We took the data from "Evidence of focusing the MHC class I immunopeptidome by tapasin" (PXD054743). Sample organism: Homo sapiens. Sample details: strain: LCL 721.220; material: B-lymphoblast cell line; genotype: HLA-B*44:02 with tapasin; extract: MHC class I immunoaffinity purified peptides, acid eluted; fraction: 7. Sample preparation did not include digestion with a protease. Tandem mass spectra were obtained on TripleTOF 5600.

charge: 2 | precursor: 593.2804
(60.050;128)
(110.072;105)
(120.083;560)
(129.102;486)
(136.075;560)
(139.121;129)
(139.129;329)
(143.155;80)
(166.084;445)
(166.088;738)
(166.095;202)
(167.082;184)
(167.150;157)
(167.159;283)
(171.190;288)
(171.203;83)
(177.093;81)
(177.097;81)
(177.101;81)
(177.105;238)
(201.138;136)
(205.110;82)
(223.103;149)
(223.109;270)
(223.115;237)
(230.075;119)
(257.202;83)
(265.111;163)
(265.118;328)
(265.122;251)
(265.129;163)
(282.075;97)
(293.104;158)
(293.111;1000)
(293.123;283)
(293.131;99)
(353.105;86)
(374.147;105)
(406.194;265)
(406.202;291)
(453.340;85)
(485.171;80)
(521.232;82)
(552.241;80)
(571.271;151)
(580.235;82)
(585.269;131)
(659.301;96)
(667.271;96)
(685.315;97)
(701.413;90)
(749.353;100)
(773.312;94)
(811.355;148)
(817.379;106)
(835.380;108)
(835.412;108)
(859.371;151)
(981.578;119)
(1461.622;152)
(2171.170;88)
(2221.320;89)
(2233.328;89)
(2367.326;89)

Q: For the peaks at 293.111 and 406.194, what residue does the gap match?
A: Observed 113.083, residue mass 113.084, matched to leucine or isoleucine (L/I).

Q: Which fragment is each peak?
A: {"166.09": "y1 +F", "223.11": "y2 +G", "552.24": "y5 +NSQ", "667.27": "y6 +D", "293.11": "b2 +YE", "406.19": "b3 +I", "835.38": "b7", "817.38": "b7-H2O", "265.12": "a2", "120.08": "Imm-F", "136.08": "Imm-Y"}

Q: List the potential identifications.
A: YEIIDNSQGF
Chance of being right: 99%

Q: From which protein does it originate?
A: Phosphoserine aminotransferase (PSAT1, Q9Y617), residues 279 to 288.

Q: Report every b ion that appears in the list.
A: b2, b3 and b7.